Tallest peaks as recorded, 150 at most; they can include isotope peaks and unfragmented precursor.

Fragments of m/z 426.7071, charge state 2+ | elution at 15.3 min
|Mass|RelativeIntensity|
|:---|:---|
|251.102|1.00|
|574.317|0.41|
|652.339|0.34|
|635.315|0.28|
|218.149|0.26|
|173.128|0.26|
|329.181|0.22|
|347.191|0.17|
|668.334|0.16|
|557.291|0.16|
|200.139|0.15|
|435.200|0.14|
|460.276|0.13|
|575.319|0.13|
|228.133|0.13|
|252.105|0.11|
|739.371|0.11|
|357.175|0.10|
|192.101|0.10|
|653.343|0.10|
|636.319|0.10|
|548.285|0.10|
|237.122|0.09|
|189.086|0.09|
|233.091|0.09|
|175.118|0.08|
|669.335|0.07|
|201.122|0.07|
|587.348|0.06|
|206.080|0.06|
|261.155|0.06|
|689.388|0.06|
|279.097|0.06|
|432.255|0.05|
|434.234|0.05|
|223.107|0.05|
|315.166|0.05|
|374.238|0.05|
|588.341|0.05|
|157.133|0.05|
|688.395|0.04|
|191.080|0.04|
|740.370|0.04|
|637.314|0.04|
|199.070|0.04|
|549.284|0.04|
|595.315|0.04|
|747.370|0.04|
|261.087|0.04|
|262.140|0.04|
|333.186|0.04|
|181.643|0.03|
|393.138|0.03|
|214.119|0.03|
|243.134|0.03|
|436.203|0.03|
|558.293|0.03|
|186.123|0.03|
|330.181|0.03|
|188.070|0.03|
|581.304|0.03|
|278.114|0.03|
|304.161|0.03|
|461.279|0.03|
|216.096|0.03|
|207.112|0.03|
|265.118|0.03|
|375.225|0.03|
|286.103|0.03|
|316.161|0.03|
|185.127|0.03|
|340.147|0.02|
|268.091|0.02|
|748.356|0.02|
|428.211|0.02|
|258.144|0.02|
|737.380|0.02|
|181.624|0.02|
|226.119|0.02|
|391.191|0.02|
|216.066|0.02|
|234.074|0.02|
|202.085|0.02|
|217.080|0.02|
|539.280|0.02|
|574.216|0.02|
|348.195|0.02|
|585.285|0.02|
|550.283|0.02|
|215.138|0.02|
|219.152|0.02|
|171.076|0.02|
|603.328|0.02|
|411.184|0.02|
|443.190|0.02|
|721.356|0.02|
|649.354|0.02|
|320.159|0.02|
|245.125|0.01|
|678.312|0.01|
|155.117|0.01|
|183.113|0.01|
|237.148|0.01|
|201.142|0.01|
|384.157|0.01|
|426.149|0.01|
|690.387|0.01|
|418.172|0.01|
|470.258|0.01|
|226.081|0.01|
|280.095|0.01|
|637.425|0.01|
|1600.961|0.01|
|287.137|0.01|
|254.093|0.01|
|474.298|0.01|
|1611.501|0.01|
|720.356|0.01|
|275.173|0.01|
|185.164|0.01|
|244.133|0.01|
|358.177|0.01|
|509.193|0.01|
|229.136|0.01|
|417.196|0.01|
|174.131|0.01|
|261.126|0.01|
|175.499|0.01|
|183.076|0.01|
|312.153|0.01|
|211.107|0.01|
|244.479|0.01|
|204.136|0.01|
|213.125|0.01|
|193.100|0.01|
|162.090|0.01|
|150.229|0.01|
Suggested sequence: DYNIEAK
How sure: high
Competing matches: none in contention
Elemental formula: C37H57N9O14 | Monoisotopic mass: 851.4025 Da | Precursor mass error: -3.3 ppm | Backbone bonds with an ion: 5 of 6 | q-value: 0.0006 | From protein: Phospholipid:diacylglycerol acyltransferase (LRO1, P40345) | Residues: 166-172 | Protein's organism: Saccharomyces cerevisiae | Residues whose order the peaks leave open: A6-K7
Peak identities: 218.149 -> y2 +AK, 347.191 -> y3 +E, 460.276 -> y4 +I, 574.317 -> y5 +N, 737.380 -> y6 +Y, 279.097 -> b2 +DY, 393.138 -> b3 +N, 200.139 -> y2-H2O, 201.122 -> y2-NH3, 329.181 -> y3-H2O, 557.291 -> y5-NH3, 720.356 -> y6-NH3, 261.087 -> b2-H2O, 251.102 -> a2, 357.175 -> internal NIE, 428.211 -> internal NIEA, 201.142 -> y2-H2O M+1, 219.152 -> y2 M+1, 252.105 -> a2 M+1, 330.181 -> y3-H2O M+1, 348.195 -> y3 M+1, 358.177 -> internal NIE M+1, 461.279 -> y4 M+1, 558.293 -> y5-NH3 M+1, 575.319 -> y5 M+1
Probably co-isolated: DTSLMER, charge 2, m/z 426.20; its peaks: 175.118 -> y1, 217.080 -> b2, 304.161 -> y2, 417.196 -> b4, 435.200 -> y3, 548.285 -> y4, 635.315 -> y5

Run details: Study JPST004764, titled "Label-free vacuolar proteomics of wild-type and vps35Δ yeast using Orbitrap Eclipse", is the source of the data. The sample under study is from Saccharomyces cerevisiae. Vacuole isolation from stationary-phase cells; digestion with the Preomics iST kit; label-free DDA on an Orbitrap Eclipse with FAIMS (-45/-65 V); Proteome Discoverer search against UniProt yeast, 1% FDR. Sample conditions: strain: BY4741; material: isolated vacuoles; genotype: vps35 deletion; time: stationary phase. Proteins were digested with trypsin. Instrument: Orbitrap Eclipse (fragmentation by HCD).